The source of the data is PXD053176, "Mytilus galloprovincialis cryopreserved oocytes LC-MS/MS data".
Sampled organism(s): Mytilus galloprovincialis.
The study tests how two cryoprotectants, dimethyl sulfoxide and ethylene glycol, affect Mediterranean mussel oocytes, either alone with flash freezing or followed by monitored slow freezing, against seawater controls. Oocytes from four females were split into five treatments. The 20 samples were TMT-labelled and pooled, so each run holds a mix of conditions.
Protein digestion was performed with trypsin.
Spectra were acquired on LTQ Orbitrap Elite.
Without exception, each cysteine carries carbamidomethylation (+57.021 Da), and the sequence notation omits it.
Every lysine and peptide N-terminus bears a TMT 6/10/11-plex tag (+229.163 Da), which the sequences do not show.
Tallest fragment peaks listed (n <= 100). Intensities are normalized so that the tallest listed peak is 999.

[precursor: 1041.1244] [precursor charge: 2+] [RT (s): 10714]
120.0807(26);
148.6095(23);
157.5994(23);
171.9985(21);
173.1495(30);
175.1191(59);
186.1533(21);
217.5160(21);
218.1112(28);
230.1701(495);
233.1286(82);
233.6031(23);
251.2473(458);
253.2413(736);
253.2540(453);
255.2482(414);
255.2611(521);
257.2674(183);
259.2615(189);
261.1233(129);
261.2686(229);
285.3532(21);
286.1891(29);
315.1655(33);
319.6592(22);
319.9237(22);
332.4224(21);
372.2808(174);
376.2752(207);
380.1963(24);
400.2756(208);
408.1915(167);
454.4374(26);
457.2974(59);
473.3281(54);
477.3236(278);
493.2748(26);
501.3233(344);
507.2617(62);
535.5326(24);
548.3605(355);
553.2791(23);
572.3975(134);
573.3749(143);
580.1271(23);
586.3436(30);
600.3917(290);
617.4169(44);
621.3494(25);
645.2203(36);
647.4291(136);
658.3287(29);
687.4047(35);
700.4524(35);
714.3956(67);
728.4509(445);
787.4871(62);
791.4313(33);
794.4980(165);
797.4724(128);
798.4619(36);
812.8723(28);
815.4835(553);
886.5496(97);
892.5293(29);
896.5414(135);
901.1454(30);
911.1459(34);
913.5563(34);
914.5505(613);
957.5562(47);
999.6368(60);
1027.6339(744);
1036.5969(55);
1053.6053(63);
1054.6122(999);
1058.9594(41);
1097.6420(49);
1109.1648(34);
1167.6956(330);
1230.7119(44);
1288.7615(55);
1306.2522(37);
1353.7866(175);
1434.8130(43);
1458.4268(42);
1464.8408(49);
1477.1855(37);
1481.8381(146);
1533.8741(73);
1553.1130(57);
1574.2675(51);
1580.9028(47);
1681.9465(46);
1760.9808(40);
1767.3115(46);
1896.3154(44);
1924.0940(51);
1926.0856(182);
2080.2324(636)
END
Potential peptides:
- GITVQSVLPYFVATK 99%
PTMs: only the fixed ones
Elemental formula: C93[13C]8H163N19[15N]2O25
Calculated monoisotopic mass: 2080.2338 Da
Precursor mass error: +0.2 ppm
Bonds covered: 13 of 14
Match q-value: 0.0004
Precursor neutral mass: 2080.234 Da
Order not shown by the fragments: G1-I2
Annotation:
ion	m/z
y_1	376.2752
y_2	477.3236
y_3	548.3605
y_4	647.4291
y_5	794.4980
y_6	957.5562
y_7	1054.6122
y_8	1167.6956
y_10	1353.7866
b_2	400.2756
b_3	501.3233
b_4	600.3917
b_5	728.4509
b_6	815.4835
b_7	914.5505
b_8	1027.6339
b_11	1434.8130
b_12	1533.8741
y_7-H2O	1036.5969
y_11-NH3	1464.8408
b_6-H2O	797.4724
b_6-NH3	798.4619
b_7-H2O	896.5414
a_2	372.2808
a_3	473.3281
a_4	572.3975
a_5	700.4524
a_6	787.4871
a_7	886.5496
a_8	999.6368
internal PY-CO	233.1286
internal PY	261.1233
internal VQS	315.1655
internal PYF	408.1915
internal PYFV	507.2617
imm. F	120.0807
intact tag	230.1701